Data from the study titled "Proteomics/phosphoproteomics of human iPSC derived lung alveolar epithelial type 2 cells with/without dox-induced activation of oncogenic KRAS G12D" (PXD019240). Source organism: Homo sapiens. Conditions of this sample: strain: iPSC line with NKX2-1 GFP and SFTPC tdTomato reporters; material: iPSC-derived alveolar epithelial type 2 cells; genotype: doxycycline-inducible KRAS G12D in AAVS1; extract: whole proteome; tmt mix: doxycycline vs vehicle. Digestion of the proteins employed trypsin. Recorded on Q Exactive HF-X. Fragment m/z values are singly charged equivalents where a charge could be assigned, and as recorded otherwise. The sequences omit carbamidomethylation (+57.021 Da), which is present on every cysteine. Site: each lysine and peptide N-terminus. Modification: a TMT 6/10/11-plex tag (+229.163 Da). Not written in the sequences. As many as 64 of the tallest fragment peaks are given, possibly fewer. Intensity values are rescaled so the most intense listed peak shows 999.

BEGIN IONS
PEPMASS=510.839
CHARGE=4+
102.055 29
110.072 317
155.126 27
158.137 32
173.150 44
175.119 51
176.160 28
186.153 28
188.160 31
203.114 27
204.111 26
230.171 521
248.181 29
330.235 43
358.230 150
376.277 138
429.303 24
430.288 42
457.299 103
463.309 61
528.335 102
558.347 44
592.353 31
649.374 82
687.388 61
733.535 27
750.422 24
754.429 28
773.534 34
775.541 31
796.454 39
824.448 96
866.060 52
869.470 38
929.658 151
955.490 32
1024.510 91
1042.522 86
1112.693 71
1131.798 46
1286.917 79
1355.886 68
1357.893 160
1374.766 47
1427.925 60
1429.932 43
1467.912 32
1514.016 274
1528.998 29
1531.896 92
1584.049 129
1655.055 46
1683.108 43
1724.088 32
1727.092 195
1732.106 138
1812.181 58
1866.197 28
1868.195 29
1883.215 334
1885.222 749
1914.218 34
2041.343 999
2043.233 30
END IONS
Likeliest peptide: QVAPEKPVKK
Conf.: 99%
Mods: only the fixed ones | Formula: C83[13C]16H170N18[15N]4O22 | Intensity explained: 24% | From protein: Activated RNA polymerase II transcriptional coactivator p15 (SUB1, P53999) | Precursor neutral mass: 2039.327 Da
Assigned peaks: [(230.171, "intact tag"), (929.658, "y4"), (358.230, "b1"), (376.277, "y1"), (1584.049, "y8"), (457.299, "b2"), (528.335, "b3"), (1286.917, "y5"), (330.235, "a1"), (1683.108, "y9"), (102.055, "Imm-E"), (754.429, "b5"), (733.535, "y2"), (429.303, "a2")]